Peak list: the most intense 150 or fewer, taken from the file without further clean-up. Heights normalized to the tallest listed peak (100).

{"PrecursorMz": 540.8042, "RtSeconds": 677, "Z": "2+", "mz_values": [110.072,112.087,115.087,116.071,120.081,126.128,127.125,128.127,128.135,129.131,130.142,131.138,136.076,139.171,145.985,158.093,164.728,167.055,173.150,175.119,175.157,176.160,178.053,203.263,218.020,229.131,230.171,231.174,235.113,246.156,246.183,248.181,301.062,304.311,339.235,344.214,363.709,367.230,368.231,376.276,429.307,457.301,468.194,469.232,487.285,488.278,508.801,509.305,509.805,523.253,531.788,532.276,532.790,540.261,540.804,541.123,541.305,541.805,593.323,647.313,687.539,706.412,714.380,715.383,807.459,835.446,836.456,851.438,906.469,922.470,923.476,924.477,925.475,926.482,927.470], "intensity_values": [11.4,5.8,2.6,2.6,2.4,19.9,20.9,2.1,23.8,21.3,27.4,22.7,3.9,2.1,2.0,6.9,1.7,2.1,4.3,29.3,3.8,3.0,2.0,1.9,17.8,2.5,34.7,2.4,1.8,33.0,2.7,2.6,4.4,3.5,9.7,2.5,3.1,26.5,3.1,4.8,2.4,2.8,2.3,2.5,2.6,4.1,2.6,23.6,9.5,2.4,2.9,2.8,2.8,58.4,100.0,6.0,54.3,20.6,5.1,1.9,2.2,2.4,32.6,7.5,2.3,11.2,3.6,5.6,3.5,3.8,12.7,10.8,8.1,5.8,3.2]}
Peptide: (tmt)-HPELEAR (prob. 0.95)
Formula: C44[13C]4H78N13[15N]O14 | Monoisotopic mass: 1079.5926 Da | Precursor error: +1.1 ppm | Explained intensity: 69% | Bond coverage: 5 of 6 | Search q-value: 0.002 | Order not fixed by the main ion series: P2-E3
Peak annotations:
precursor(2+) 540.804
precursor(2+) iso1 541.305
cleaved tag 230.171
y2 246.156
y6 714.380
y1 175.119
reporter ion 130.142
b1 367.230
reporter ion 128.135
reporter ion 131.138
reporter ion 129.131
reporter ion 127.125
precursor(2+) iso2 541.805
reporter ion 126.128
Imm-H 110.072
b5 835.446
a1 339.235
y6 iso1 715.383
y1-17 158.093
Imm-R-17 112.087
b3 593.323
y4 488.278
b5 iso1 836.456
b1 iso1 368.231
precursor-18(2+) 531.788
internal PELE 469.232
y2-17 229.131
cleaved tag iso1 231.174
b4 706.412
a5 807.459
reporter ion 128.127

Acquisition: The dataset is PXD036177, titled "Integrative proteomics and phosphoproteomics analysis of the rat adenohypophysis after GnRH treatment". The specimen is from Rattus norvegicus. Experimental condition: material: adenohypophysis; multiplexed conditions: negative control and GnRH (gonadorelin) treated. The digesting enzyme was trypsin. The instrument in this experiment was Q Exactive HF; ions were fragmented by HCD.